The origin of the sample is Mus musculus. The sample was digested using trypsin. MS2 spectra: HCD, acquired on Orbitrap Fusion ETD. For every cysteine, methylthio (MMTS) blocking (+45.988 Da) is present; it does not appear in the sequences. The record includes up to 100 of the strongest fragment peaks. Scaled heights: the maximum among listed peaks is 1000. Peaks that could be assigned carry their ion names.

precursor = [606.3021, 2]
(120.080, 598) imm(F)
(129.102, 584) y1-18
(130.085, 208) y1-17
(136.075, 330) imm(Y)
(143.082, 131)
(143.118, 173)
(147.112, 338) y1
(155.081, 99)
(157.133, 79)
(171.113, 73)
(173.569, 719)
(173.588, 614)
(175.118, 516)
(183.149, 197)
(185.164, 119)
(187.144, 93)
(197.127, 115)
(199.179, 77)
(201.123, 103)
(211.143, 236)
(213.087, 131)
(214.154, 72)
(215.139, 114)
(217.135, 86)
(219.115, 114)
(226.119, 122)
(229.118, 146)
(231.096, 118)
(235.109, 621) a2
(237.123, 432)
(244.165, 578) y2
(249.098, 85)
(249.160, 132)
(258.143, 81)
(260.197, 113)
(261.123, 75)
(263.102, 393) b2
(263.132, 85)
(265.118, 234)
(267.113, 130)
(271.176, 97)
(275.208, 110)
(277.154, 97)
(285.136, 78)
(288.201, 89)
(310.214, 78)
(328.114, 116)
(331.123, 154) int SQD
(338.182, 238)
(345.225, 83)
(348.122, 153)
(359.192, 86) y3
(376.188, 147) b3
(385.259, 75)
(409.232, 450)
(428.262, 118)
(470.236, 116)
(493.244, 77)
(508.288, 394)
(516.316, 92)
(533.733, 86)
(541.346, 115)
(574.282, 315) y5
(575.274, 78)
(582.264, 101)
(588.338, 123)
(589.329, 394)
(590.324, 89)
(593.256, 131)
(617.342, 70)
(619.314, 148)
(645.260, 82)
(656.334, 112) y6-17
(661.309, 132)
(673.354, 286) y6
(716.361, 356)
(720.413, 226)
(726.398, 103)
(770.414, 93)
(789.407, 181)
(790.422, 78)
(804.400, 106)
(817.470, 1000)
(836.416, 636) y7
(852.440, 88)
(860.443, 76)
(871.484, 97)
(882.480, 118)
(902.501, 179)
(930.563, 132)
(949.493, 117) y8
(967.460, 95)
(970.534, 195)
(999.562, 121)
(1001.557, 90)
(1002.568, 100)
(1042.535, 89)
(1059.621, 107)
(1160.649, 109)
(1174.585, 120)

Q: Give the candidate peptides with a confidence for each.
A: DFIYVSQDPK (99%)

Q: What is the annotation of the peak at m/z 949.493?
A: m/z 949.493 is assigned as y8, that is, the last 8 residues (IYVSQDPK), charge 1+.

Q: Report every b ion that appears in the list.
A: b2 and b3.

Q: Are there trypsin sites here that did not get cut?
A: No site was missed.